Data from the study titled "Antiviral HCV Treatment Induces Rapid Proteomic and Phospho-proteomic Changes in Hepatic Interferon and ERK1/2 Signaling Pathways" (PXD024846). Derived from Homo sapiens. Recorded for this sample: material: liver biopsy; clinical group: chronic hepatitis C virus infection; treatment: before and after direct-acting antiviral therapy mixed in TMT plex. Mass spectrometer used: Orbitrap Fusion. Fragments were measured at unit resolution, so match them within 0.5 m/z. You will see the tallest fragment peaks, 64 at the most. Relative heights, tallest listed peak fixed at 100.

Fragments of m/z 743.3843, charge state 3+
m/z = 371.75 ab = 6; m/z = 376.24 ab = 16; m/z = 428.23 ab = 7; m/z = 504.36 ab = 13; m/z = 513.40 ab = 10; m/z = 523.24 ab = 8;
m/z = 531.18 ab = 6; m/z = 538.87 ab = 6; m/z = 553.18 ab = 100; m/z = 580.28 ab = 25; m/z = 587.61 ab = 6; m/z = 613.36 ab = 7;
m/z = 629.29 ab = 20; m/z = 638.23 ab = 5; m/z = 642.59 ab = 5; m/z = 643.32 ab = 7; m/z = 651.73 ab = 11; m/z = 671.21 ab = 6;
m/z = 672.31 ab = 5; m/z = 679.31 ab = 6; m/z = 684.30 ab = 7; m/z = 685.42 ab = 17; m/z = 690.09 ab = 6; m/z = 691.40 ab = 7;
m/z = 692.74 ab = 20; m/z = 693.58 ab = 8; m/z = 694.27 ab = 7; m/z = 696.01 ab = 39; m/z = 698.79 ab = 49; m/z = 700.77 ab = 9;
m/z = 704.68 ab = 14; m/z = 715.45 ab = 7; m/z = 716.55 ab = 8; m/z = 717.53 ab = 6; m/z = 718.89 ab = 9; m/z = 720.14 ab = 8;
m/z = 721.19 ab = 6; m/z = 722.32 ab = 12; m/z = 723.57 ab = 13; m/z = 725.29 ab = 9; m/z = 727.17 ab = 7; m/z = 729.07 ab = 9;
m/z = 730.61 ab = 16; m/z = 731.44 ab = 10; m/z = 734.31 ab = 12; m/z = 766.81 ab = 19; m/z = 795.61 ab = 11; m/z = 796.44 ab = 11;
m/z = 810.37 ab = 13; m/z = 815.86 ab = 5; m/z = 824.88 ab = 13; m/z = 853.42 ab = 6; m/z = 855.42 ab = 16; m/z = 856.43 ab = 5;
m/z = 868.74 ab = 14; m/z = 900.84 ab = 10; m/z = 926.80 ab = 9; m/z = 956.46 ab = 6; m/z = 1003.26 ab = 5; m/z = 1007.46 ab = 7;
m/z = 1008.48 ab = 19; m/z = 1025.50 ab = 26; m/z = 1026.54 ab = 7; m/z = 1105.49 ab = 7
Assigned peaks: 376.24 y1 +K(tmt), 523.24 y2 +F, 580.28 y3 +G, 810.37 y5 +TE, 1008.48 y7 +PT, 553.18 y8 2+ +P, 613.36 b3 +(tmt)-FHV, 371.75 b4 2+ +E, 855.42 b5 +L, 428.23 b5 2+, 956.46 b6 +T, 824.88 b12 2+, 853.42 b13 2+ +G, 691.40 y4-H2O, 638.23 y10-H3PO4 2+, 1025.50 b7-H3PO4, 513.40 b7-H3PO4 2+, 700.77 b10-H2O 2+, 815.86 b12-H2O 2+, 926.80 b14 2+ or y14 2+, 856.43 b5 isotope, 1026.54 b7-H3PO4 isotope
Peptide matches:
1. (tmt)-FHVELTS(ph)PPTTEGFK(tmt) 95%
Modifications: a TMT 6/10/11-plex tag on the N-terminus, phosphorylation on S7 and a TMT 6/10/11-plex tag on K15
Elemental formula: C94[13C]8H157N20[15N]2O31P
Theoretical neutral mass: 2227.1332 Da
From protein: Glycogen [starch] synthase, liver (GYS2, P54840)
Taxon: Homo sapiens
Observed mass: 2227.131 Da
Order taken from the database: F1-V3, P9-T10, T11-E12